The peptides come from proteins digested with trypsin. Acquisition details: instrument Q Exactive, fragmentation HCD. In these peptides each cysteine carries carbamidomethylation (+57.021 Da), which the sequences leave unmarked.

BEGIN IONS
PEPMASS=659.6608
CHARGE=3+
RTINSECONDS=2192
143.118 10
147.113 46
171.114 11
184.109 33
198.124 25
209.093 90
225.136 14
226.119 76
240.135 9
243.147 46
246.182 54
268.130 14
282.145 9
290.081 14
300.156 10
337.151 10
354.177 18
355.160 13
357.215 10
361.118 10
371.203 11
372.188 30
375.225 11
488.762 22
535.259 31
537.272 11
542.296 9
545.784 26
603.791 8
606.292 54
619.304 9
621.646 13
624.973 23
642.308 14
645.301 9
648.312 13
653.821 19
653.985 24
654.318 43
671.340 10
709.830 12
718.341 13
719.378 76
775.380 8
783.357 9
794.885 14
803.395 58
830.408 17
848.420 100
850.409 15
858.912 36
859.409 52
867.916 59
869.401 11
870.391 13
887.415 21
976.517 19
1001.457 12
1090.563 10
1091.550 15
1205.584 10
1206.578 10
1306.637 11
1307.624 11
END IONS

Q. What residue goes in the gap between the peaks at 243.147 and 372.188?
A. Gap: 129.041 | Match: glutamine (Q) with deamidation | Residue mass: 129.043

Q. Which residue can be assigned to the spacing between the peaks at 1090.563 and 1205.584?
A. The step is 115.021; aspartate (D) has residue mass 115.027 and matches it.

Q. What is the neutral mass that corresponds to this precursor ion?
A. Mass (neutral) 1975.961 Da, computed as (m/z − 1.00728) × 3.

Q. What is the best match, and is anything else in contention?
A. NKQ[Deamidated]GLETDNKELACEVK
Probability: 99%

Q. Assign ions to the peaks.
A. GL-28 internal (143.12); y1 (147.11); GL internal (171.11); b2-18 (225.14); b2-17 (226.12); b2 (243.15); y2 (246.18); y4^2 (268.13); CE internal (290.08); Q[Deamidated]GL internal (300.16); b3-18 (354.18); b3-17 (355.16); y3-18 (357.22); ACE internal (361.12); b3 (372.19); y3 (375.23); y8^2 (488.76); y4 (535.26); y9-17^2 (537.27); b5 (542.30); y9^2 (545.78); y5 (606.29); y16^3 (621.65); y11-17^2 (645.30); y11^2 (653.82); parent-17^3 (653.99); b6-17 (654.32); b6 (671.34); y12-17^2 (709.83); y12^2 (718.34); y6 (719.38); y14-17^2 (794.89); y14^2 (803.40); y7-18 (830.41); y7 (848.42); y15-18^2 (858.91); y15-17^2 (859.41); y15^2 (867.92); b8-18 (869.40); b8-17 (870.39); b8 (887.42); y8 (976.52); b9 (1001.46); y9 (1090.56); y10 (1205.58); y10+i (1206.58); y11 (1306.64)